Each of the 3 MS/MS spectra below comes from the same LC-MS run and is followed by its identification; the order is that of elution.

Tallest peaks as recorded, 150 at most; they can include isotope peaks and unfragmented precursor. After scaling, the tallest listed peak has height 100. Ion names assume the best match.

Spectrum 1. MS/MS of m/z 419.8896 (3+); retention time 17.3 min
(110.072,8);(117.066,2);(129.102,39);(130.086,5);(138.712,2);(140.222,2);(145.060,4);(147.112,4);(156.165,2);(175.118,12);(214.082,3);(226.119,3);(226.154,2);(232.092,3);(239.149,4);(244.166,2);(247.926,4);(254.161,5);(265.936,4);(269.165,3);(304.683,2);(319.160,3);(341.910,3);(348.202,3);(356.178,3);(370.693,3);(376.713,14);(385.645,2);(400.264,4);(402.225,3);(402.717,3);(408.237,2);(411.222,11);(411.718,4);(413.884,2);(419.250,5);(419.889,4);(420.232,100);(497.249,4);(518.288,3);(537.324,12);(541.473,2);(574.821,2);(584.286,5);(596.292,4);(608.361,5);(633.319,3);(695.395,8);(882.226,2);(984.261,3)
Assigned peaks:
| m/z | ion |
|---|---|
| 129.10 | y1-H2O |
| 130.09 | y1-NH3 |
| 147.11 | y1 |
| 254.16 | b2 |
| 319.16 | y3 |
| 370.69 | b6^2+ |
| 413.88 | precursor-H2O^3+ |
| 419.89 | precursor^3+ |
| 497.25 | b4 |
| 518.29 | y5 |
| 633.32 | y6 |
Top candidate: RPQDKDAKGDK (confidence 0.90)

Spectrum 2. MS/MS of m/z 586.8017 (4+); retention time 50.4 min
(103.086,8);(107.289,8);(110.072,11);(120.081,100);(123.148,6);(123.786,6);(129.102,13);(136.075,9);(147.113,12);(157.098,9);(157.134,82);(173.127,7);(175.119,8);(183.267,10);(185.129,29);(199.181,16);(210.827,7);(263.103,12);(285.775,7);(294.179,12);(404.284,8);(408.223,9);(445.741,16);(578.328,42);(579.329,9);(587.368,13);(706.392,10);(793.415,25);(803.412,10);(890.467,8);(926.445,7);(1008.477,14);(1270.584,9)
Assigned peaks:
| m/z | ion |
|---|---|
| 120.08 | immonium F |
| 129.10 | y1-H2O |
| 136.08 | immonium Y |
| 147.11 | y1 |
| 157.13 | a2 |
| 185.13 | b2 |
| 263.10 | internal-FD |
| 294.18 | y2 |
| 408.22 | y3 |
| 445.74 | y8^2+ |
| 578.33 | y5 |
| 579.33 | y5 isotope |
| 706.39 | y6 |
| 793.42 | y7 |
| 890.47 | y8 |
Top candidate: ALFDYDKTKDSGLPSQGLNFK (confidence 0.90)

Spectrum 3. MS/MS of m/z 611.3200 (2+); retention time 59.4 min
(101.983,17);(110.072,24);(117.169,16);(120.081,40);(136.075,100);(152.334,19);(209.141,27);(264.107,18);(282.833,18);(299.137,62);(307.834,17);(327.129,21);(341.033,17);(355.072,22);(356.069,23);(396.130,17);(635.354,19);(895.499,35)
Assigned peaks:
| m/z | ion |
|---|---|
| 120.08 | immonium F |
| 136.08 | immonium Y |
| 299.14 | a2 |
| 327.13 | b2 |
| 635.35 | y5 |
| 895.50 | y7 |
Top candidate: YYFILSPYR (confidence 0.90)

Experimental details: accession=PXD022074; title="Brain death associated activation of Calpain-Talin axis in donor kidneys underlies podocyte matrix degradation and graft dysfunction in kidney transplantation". Sample organism: Homo sapiens. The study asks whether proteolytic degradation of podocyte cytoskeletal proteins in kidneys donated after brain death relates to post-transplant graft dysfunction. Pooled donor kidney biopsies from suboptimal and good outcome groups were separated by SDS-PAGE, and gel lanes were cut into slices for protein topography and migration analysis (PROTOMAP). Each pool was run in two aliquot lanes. Conditions of this sample: run type: fraction series; material: kidney cortex biopsy, pooled; fraction: gel slice 07. enzyme=trypsin. MS instrument: Q Exactive HF.